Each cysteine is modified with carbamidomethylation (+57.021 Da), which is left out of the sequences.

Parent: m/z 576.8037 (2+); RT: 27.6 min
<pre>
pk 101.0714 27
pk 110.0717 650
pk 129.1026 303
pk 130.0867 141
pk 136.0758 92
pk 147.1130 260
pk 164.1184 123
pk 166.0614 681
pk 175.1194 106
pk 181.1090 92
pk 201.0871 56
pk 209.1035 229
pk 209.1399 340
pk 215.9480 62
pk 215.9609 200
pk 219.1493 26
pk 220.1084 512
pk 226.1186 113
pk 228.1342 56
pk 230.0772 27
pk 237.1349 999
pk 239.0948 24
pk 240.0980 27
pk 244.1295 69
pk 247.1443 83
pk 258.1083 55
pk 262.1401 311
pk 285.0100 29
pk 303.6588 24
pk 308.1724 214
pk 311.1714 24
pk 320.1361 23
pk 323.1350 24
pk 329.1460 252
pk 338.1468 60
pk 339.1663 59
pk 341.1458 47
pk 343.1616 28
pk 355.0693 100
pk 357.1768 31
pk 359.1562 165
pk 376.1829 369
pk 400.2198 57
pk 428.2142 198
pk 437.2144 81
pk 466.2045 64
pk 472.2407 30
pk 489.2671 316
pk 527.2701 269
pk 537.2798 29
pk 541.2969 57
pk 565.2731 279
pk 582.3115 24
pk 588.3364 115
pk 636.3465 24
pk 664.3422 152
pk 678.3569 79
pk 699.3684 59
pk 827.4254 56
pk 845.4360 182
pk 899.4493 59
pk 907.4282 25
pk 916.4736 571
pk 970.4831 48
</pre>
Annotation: 237.1349 -> b2; 110.0717 -> imm(H); 916.4736 -> y8; 376.1829 -> y3; 209.1399 -> a2; 489.2671 -> y4; 262.1401 -> y2; 129.1026 -> y1-H2O; 565.2731 -> b5; 527.2701 -> y9(2+); 147.1130 -> y1; 329.1460 -> internal AEQ; 209.1035 -> internal HA; 308.1724 -> b3; 428.2142 -> internal AEQV; 845.4360 -> y7; 359.1562 -> y3-NH3; 664.3422 -> b6; 130.0867 -> y1-NH3; 588.3364 -> y5; 181.1090 -> internal HA-CO; 437.2144 -> b4; 244.1295 -> y2-H2O; 466.2045 -> internal HAEQ; 338.1468 -> internal HAE; 899.4493 -> y8-NH3; 339.1663 -> internal EQV-H2O; 699.3684 -> y6-NH3; 228.1342 -> internal QV; 827.4254 -> y7-H2O; 201.0871 -> internal AE; 258.1083 -> internal EQ; 357.1768 -> internal EQV; 472.2407 -> y4-NH3; 537.2798 -> a5; 343.1616 -> internal LND; 240.0980 -> internal EQ-H2O; 101.0714 -> imm(Q); 230.0772 -> internal ND; 636.3465 -> a6; 320.1361 -> internal HAE-H2O
Match: VHAEQVLNDK
Est. probability: 0.99
PTMs: none
Formula: C49H81N15O17
Monoisotopic mass: 1151.5935 Da
Error: -0.6 ppm
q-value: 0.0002
Observed mass: 1151.593 Da
Order not shown by the fragments: none

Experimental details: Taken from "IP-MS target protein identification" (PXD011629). Recorded for this sample: material: SDS-PAGE gel band of immunoprecipitate; treatment: immunoprecipitation with monoclonal antibody; extract: antibody pull-down, in-gel digest. The proteins underwent trypsin digestion. For these spectra the fragmentation method was HCD.